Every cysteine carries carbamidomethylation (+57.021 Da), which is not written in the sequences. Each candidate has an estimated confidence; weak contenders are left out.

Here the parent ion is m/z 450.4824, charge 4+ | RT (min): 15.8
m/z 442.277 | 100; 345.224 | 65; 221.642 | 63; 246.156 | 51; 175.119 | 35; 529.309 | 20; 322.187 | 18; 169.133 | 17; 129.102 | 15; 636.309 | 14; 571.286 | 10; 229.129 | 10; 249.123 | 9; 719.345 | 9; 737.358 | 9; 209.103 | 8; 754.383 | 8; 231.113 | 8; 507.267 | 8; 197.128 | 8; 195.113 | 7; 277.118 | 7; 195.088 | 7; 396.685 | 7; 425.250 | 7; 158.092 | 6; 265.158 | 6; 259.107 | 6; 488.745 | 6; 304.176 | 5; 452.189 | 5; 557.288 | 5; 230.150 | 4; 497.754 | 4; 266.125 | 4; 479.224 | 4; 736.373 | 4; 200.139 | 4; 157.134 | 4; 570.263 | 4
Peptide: LAHGAGETKEFESPVAR
Probability: 0.99
PTMs: none; Monoisotopic mass: 1797.9010 Da; Bond coverage: 11 of 16; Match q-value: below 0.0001; Source protein: Lipoprotein (VSAL_II0788, B6ES57); Taxon: Aliivibrio salmonicida; Observed mass: 1797.900 Da
Labelled peaks: a(2) (157.134); y(1)-NH3 (158.092); internal PV-CO (169.133); y(1) (175.119); internal HG (195.088); internal PV (197.128); internal AH (209.103); y(4)++ (221.642); y(2)-NH3 (229.129); internal TK (230.150); y(2) (246.156); internal EF-CO (249.123); internal EF-H2O (259.107); y(5)++ (265.158); internal AHG (266.125); internal EF (277.118); b(3)-H2O (304.176); b(3) (322.187); y(3) (345.224); y(4)-NH3 (425.250); y(4) (442.277); b(10)-H2O++ (488.745); b(10)++ (497.754); b(6) (507.267); y(5) (529.309); b(11)++ (571.286); b(7) (636.309); b(8)-H2O (719.345); b(8) (737.358)

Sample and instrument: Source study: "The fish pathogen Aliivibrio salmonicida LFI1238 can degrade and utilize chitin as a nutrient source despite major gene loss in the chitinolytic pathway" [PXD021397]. Organism of origin: Aliivibrio salmonicida LFI1238. Cultures in minimal medium with 1% beta-chitin harvested at mid-exponential phase; supernatant, pellet and chitin-bound fractions; BugBuster lysis, TCA precipitation, short SDS-gel cleanup, in-gel trypsin digestion, C18 ZipTip; label-free LC-MS/MS on Q Exactive. The peptides result from digestion with trypsin. For these measurements the instrument was Q Exactive and fragmentation was done by HCD.